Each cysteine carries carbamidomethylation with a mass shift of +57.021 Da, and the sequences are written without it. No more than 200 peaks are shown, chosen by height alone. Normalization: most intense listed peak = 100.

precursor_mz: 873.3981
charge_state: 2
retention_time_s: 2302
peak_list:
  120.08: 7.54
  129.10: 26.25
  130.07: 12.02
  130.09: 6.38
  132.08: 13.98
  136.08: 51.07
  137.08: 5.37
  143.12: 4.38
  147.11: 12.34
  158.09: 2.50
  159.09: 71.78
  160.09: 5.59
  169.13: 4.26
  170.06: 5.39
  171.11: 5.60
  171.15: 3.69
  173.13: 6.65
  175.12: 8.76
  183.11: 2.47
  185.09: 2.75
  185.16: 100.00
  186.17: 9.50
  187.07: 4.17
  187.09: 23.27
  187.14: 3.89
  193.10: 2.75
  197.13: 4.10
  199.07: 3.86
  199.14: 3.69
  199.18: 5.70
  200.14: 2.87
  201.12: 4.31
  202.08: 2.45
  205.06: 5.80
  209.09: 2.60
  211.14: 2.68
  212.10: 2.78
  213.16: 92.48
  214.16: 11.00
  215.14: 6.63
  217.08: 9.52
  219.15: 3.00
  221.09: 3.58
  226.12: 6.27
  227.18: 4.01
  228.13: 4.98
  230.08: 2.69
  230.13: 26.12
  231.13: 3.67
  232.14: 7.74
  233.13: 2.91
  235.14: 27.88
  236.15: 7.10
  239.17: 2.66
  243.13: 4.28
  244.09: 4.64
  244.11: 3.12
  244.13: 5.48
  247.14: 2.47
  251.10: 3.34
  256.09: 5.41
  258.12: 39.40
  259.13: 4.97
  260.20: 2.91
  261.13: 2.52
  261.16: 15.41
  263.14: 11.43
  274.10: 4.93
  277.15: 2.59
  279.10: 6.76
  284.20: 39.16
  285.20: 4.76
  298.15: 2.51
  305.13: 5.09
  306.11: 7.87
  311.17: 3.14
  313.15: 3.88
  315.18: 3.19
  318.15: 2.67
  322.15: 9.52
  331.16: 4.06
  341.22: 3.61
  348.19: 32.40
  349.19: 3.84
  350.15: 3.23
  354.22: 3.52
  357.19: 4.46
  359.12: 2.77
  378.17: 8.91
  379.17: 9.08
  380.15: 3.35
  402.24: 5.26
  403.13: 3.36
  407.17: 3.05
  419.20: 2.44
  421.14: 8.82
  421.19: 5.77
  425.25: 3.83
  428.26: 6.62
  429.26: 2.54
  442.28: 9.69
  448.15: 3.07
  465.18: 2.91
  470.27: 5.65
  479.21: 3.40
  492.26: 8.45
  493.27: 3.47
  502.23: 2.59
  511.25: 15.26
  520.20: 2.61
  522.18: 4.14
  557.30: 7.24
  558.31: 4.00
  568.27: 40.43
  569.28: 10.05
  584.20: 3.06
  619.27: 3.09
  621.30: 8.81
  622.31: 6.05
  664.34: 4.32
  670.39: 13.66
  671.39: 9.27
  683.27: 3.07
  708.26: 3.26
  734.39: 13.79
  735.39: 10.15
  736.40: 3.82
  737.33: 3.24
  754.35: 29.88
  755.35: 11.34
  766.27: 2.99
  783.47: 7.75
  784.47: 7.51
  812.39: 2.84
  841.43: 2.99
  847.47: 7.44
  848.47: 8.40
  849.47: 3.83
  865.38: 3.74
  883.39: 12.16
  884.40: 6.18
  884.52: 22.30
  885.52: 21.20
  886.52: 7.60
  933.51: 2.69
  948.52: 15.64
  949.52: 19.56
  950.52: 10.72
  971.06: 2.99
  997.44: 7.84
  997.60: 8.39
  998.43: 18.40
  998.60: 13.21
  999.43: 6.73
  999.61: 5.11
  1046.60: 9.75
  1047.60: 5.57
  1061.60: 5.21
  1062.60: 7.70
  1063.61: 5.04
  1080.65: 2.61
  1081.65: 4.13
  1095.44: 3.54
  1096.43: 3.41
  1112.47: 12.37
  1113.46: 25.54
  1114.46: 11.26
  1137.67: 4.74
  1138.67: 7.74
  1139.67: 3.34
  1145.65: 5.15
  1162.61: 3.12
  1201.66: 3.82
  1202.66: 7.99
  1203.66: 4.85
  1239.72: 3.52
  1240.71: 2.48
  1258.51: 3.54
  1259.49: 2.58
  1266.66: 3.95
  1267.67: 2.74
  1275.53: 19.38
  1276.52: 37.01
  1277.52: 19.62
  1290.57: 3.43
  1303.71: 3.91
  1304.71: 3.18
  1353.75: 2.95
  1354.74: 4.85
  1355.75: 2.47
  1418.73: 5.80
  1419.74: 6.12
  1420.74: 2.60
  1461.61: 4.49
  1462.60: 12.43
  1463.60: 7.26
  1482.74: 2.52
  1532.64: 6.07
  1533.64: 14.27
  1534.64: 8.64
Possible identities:
#1 LVAWYDN(deam)EWGYSNK (prob. 0.70)
#2 LVAWYDNEWGYSNK as its M+1 isotope (prob. 0.25)
A deamidated peptide is hard to tell from a heavier isotope of the unmodified one.
Assigned peaks for the leading candidate: 147.11 -> y1 | 261.16 -> y2 | 348.19 -> y3 | 511.25 -> y4 | 568.27 -> y5 | 754.35 -> y6 | 883.39 -> y7 | 998.43 -> y8 | 1113.46 -> y9 | 1276.52 -> y10 | 1462.60 -> y11 | 1533.64 -> y12 | 213.16 -> b2 | 284.20 -> b3 | 470.27 -> b4 | 129.10 -> y1-H2O | 130.09 -> y1-NH3 | 244.13 -> y2-NH3 | 331.16 -> y3-NH3 | 865.38 -> y7-H2O | 1095.44 -> y9-H2O | 1258.51 -> y10-H2O | 1259.49 -> y10-NH3 | 185.16 -> a2 | 442.28 -> a4 | 143.12 -> internal VA-CO | 171.11 -> internal VA | 193.10 -> internal GY-CO | 202.08 -> internal SN | 221.09 -> internal GY | 230.13 -> internal AW-CO | 244.11 -> internal WG | 251.10 -> internal YS | 258.12 -> internal AW | 279.10 -> internal YD | 322.15 -> internal WY-CO | 350.15 -> internal WY | 357.19 -> internal VAW | 407.17 -> internal WGY | 421.19 -> internal AWY | 465.18 -> internal WYD | 136.08 -> immonium Y | 159.09 -> immonium W | 137.08 -> immonium Y isotope | 160.09 -> immonium W isotope | 186.17 -> a2 isotope | 214.16 -> b2 isotope | 231.13 -> internal AW-CO isotope | 259.13 -> internal AW isotope | 285.20 -> b3 isotope | 349.19 -> y3 isotope | 569.28 -> y5 isotope | 755.35 -> y6 isotope | 884.40 -> y7 isotope | 999.43 -> y8 isotope | 1114.46 -> y9 isotope | 1277.52 -> y10 isotope | 1463.60 -> y11 isotope | 1534.64 -> y12 isotope

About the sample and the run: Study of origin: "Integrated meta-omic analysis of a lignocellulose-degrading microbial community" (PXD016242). Recorded for this sample: organism: SEM1b microbial consortium (Ruminiclostridium thermocellum, Coprothermobacter proteolyticus, Methanothermobacter thermautotrophicus and others); material: cells from culture; medium: spruce cellulose medium; time: 13 h. Enzyme used for proteolysis: trypsin. Acquired on Q Exactive with HCD.